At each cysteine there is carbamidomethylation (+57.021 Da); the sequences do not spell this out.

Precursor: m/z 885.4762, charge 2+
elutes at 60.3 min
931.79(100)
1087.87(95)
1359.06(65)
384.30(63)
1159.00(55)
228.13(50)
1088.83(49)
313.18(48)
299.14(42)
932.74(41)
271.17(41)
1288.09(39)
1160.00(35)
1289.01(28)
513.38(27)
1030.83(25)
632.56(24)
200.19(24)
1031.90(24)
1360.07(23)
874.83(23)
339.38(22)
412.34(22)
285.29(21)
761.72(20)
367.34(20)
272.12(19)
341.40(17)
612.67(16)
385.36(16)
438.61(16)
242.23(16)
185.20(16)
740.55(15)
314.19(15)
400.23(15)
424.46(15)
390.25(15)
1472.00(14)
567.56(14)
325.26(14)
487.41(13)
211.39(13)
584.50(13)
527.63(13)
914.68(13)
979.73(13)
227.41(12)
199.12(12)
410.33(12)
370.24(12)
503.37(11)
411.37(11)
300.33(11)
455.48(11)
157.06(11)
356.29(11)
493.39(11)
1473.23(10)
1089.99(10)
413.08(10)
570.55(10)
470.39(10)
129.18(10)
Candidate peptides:
#1 VAGALAEAGVGLEEITNR, 0.99
Modified residues: none
Chemical formula: C75H128N22O27
Mass error: +3.3 ppm
Cleavages seen: 13 of 17
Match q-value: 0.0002
Measured neutral mass: 1768.938 Da
Order taken from the database: V1-G3, T16-R18
Annotation: b3+ = 228.13, y3+ = 390.25, b5+ = 412.34, a6+ = 455.48, y4+ = 503.37, a7+ = 584.50, b7+ = 612.67, y5+ = 632.56, b9+ = 740.55, y6+ = 761.72, y7+ = 874.83, y8-NH3+ = 914.68, y8+ = 931.79, y8+ 13C = 932.74, y9+ = 1030.83, y10+ = 1087.87, y10+ 13C = 1088.83, y11+ = 1159.00, y11+ 13C = 1160.00, y12+ = 1288.09, y12+ 13C = 1289.01, y13+ = 1359.06, y13+ 13C = 1360.07, y14+ = 1472.00

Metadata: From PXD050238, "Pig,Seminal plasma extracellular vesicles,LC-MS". The specimen is from Sus scrofa domesticus. Proteomics of seminal plasma extracellular vesicles from boars with extremely high or low sperm motility, to find protein biomarkers related to sperm motility. Twelve boars were studied, six per motility group. Sample details: strain: Yorkshire; material: seminal plasma extracellular vesicles; extract: ultracentrifugation-isolated vesicles, urea lysis, FASP trypsin digest. Cleavage enzyme: trypsin. Acquisition details: instrument Orbitrap Fusion, fragmentation HCD. The fragment scans are low resolution (about ±0.5 m/z).